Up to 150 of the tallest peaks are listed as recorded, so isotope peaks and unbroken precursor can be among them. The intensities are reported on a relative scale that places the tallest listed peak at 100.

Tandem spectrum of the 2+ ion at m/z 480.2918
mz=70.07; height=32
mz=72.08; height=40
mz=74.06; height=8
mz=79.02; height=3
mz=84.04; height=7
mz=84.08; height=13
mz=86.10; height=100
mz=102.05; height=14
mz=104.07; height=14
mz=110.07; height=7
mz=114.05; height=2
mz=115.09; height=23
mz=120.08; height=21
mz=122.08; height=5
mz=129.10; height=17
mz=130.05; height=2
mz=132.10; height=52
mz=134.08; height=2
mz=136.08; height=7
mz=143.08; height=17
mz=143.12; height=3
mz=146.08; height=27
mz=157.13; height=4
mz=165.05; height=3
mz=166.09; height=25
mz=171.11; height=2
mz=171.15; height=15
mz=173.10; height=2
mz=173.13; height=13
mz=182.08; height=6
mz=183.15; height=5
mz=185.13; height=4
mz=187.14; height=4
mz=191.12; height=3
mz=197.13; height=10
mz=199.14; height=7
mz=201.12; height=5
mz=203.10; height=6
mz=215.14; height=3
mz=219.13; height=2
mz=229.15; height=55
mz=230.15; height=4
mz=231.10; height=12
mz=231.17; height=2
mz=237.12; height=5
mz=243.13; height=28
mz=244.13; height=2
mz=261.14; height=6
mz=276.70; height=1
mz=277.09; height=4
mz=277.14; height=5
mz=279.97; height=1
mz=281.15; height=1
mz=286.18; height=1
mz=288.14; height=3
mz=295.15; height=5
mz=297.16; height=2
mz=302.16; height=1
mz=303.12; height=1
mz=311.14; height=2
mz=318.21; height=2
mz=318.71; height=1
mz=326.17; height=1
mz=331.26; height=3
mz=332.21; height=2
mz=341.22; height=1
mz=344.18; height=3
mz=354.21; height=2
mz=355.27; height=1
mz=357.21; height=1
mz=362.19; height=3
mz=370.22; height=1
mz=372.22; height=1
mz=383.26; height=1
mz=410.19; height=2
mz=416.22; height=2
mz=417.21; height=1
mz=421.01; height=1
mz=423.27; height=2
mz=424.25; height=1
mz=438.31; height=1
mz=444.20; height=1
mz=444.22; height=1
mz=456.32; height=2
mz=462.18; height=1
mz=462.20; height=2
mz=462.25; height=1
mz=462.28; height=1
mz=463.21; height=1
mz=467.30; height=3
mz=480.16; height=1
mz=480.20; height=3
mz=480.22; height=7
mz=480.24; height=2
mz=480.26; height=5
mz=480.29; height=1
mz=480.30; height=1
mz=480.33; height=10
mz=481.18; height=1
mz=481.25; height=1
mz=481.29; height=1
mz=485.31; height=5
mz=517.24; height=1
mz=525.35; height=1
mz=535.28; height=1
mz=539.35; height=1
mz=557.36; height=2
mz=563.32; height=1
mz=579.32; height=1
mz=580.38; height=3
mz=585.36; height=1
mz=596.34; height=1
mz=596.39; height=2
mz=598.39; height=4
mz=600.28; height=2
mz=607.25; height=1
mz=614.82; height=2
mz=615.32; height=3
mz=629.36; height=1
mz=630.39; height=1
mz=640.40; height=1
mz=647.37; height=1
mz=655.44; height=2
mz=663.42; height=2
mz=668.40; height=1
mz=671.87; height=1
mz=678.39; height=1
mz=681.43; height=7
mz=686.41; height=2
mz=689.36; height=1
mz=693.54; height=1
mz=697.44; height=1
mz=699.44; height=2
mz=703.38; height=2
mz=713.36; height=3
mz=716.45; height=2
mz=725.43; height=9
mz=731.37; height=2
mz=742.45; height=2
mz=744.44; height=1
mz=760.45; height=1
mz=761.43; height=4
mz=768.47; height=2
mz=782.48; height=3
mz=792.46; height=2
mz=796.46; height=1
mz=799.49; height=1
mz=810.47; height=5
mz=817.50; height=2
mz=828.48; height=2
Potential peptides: {"AATKILTEL": "99%"}
Formula: C43H78N10O14
Calculated monoisotopic mass: 958.5699 Da
Precursor mass error: -0.9 ppm
Explained intensity: 37%
Source protein: MAP7 domain-containing protein 3 (MAP7D3, Q8IWC1)
Position in protein: 598-606
Observed mass: 958.569 Da
Order taken from the database: none
Peak annotations: [(74.06, "T immonium"), (84.04, "E-H2O immonium"), (84.08, "K-NH3 immonium"), (86.10, "L/I immonium"), (102.05, "E immonium"), (115.09, "a2"), (132.10, "y1"), (143.08, "b2"), (243.13, "y2-H2O"), (244.13, "b3"), (261.14, "y2"), (341.22, "b7-H2O^2"), (344.18, "y3-H2O"), (354.21, "b4-H2O"), (355.27, "KIL internal"), (362.19, "y3"), (372.22, "b4"), (456.32, "TKIL internal"), (467.30, "b5-H2O"), (485.31, "b5"), (580.38, "b6-H2O"), (598.39, "b6"), (681.43, "b7-H2O"), (699.44, "b7"), (716.45, "y6"), (799.49, "y7-H2O"), (810.47, "b8-H2O"), (817.50, "y7"), (828.48, "b8")]

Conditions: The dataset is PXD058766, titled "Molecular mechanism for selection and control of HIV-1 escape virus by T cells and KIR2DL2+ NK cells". The study's record names Homo sapiens and Human immunodeficiency virus 1. Conditions of this sample: strain: CD4.221-C*12:02; material: B lymphoblastoid cells; treatment: HIV-1 NL4-3 infection; genotype: virus wild type; time: 3 days post infection; extract: HLA class I peptides (W6/32 immunoprecipitation); fraction: odd fraction pool. No protease was used to prepare these peptides. The spectra were recorded on Q Exactive HF.